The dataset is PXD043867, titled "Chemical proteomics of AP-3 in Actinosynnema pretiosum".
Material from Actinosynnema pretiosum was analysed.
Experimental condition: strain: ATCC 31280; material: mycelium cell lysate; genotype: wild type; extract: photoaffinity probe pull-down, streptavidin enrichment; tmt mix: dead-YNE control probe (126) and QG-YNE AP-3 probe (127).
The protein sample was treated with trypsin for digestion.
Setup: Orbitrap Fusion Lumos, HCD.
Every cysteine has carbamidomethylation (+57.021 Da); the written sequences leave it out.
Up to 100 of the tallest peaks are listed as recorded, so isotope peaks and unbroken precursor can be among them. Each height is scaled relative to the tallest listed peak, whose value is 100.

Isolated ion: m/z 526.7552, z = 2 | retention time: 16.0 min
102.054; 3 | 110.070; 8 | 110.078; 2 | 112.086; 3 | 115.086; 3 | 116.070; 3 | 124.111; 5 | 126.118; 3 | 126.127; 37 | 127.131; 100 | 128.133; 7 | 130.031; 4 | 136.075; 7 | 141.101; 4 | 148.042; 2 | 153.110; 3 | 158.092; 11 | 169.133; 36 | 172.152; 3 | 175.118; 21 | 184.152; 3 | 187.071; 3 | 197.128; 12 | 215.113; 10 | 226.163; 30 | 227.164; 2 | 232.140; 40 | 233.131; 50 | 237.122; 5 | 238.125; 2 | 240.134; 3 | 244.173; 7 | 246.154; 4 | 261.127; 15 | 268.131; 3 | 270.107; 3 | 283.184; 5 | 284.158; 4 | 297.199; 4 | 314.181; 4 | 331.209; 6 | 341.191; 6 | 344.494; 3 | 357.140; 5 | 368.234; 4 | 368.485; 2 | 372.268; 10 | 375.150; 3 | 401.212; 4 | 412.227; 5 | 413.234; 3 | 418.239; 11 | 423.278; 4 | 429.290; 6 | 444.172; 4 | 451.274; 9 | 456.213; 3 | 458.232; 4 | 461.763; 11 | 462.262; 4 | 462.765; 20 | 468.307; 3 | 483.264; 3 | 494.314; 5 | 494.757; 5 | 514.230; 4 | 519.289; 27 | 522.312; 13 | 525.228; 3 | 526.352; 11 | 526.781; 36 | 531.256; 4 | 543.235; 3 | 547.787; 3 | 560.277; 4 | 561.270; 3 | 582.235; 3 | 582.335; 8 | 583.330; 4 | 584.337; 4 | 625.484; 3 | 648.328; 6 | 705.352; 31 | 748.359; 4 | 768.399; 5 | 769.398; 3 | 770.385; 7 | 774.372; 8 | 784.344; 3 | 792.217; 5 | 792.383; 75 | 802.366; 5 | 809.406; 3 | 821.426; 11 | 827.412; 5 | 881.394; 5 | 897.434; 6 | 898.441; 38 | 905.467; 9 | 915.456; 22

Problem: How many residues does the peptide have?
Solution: It contains 10 residues.

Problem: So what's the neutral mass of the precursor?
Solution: The m/z less the proton mass (1.00728), all multiplied by 2, is 1051.496 Da.

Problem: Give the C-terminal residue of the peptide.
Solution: Arginine [R].

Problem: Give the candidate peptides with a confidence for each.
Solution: M[Oxidation]LSGETSVGR
Confidence: 0.99

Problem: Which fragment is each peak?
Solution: 102.054 = imm. E, 112.086 = imm. R-NH3, 158.092 = y1-NH3, 175.118 = y1, 197.128 = b2-CH4SO, 215.113 = y2-NH3, 232.140 = y2, 233.131 = a2, 261.127 = b2, 284.158 = b3-CH4SO, 314.181 = y3-NH3, 331.209 = y3, 375.150 = int(SGET), 401.212 = y4-NH3, 418.239 = y4, 494.757 = parent-CH4SO^2, 519.289 = y5, 648.328 = y6, 705.352 = y7, 774.372 = y8-H2O, 792.383 = y8, 905.467 = y9

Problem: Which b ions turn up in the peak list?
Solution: b2.

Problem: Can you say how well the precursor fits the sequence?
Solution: The calculated m/z comes out at 526.7557, for an error of -0.9 ppm.